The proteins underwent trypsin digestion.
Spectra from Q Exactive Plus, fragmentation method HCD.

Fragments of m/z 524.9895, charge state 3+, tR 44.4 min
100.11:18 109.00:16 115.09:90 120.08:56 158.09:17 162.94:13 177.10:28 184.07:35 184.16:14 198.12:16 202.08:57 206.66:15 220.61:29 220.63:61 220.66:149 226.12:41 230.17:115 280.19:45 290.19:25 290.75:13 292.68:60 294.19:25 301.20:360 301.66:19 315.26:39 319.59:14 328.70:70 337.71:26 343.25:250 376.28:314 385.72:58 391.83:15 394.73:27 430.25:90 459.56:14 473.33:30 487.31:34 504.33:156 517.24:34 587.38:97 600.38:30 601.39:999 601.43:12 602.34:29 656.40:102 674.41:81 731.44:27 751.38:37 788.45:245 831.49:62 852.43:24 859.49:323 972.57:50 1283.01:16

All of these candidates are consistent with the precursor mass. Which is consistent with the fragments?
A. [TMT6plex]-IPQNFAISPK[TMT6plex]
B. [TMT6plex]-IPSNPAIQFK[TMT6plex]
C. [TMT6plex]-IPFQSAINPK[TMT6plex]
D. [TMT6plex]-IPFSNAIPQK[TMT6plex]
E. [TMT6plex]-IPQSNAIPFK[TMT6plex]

Result: D, [TMT6plex]-IPFSNAIPQK[TMT6plex]. b and y ions matched to peaks: 3 for A, 2 for B, 5 for C, 10 for D and 2 for E.

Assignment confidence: 99%
Fragment matches: immonium F at 120.08, internal-SN-H2O at 184.07, internal-PQ-CO at 198.12, internal-SN at 202.08, internal-PQ at 226.12, cleaved tag at 230.17, y3-NH3^2 at 292.68, y3^2 at 301.20, a1 at 315.26, b1 at 343.25, y1 at 376.28, y2-NH3 at 487.31, y2 at 504.33, internal-PFSNA at 517.24, b3 at 587.38, y3 at 601.39, b4-H2O at 656.40, b4 at 674.41, b5 at 788.45, a6 at 831.49, b6 at 859.49, b7 at 972.57